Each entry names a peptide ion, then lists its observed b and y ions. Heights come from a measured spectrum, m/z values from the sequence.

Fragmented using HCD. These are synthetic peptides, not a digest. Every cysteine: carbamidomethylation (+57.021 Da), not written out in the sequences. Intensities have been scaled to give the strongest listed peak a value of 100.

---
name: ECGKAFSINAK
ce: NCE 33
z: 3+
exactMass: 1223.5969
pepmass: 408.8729
mass_to_charge: [147.113, 218.150, 290.081, 332.193, 447.213, 468.269, 532.309, 548.284, 679.377, 750.414]
i: [100, 15, 3, 31, 2, 5, 26, 5, 7, 13]
ann: ["y1", "y2", "b2", "y3", "b8(2+)", "y9(2+)", "y5", "y10(2+)", "y6", "y7"]

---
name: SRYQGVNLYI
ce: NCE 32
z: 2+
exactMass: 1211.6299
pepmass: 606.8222
mass_to_charge: [132.102, 244.140, 295.165, 346.180, 403.201, 459.743, 535.262, 592.284, 691.352, 805.395, 918.479, 1081.542]
i: [12, 3, 33, 5, 7, 20, 10, 14, 23, 100, 89, 19]
ann: ["y1", "b2", "y2", "b6(2+)", "b7(2+)", "b8(2+)", "b4", "b5", "b6", "b7", "b8", "b9"]

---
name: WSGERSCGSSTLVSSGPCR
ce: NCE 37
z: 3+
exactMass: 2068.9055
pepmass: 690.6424
mass_to_charge: [175.119, 274.119, 432.202, 489.224, 576.256, 663.288, 762.356, 875.440, 898.904, 942.420, 1063.520, 1195.480, 1308.564]
i: [62, 13, 13, 30, 28, 100, 72, 16, 15, 24, 18, 17, 15]
ann: ["y1", "b2", "y3", "y4", "y5", "y6", "y7", "y8", "y17(2+)", "y18(2+)", "y10", "b11", "b12"]

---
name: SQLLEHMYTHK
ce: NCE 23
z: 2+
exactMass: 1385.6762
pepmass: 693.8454
mass_to_charge: [147.113, 216.098, 284.172, 329.182, 385.219, 408.695, 442.266, 473.216, 529.758, 548.283, 571.309, 586.300, 620.793, 650.329, 679.323, 708.367, 816.382, 839.408, 945.425, 1002.471, 1058.509, 1103.519, 1171.593, 1240.578]
i: [22, 100, 36, 89, 30, 4, 31, 5, 17, 31, 19, 87, 64, 10, 41, 30, 87, 29, 90, 34, 79, 33, 66, 23]
ann: ["y1", "b2", "y2", "b3", "y3", "y6(2+)", "b4", "y7(2+)", "y8(2+)", "y4", "b5", "y9(2+)", "b10(2+)", "y10(2+)", "y5", "b6", "y6", "b7", "y7", "b8", "y8", "b9", "y9", "b10"]

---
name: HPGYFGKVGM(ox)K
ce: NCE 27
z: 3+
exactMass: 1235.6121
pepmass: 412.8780
mass_to_charge: [147.113, 225.623, 235.119, 289.670, 292.140, 294.148, 318.181, 351.170, 391.715, 443.732, 450.238, 455.204, 472.243, 473.247, 501.758, 545.761, 550.284, 578.333, 602.272, 635.354, 659.294, 782.423, 945.486, 1002.508]
i: [22, 2, 23, 4, 1, 7, 3, 17, 5, 4, 26, 16, 2, 6, 15, 3, 100, 4, 7, 17, 14, 8, 5, 8]
ann: ["y1", "y4(2+)", "b2", "y5(2+)", "b3", "y2", "y6(2+)", "y3", "y7(2+)", "b8(2+)", "y4", "b4", "b9(2+)", "y8(2+)", "y9(2+)", "b10(2+)", "y10(2+)", "y5", "b5", "y6", "b6", "y7", "y8", "y9"]

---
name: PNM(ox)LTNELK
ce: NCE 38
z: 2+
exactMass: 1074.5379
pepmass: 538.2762
mass_to_charge: [147.113, 212.103, 260.197, 359.138, 472.222, 604.330, 717.414, 864.450, 978.492]
i: [100, 61, 40, 29, 14, 35, 16, 13, 17]
ann: ["y1", "b2", "y2", "b3", "b4", "y5", "y6", "y7", "y8"]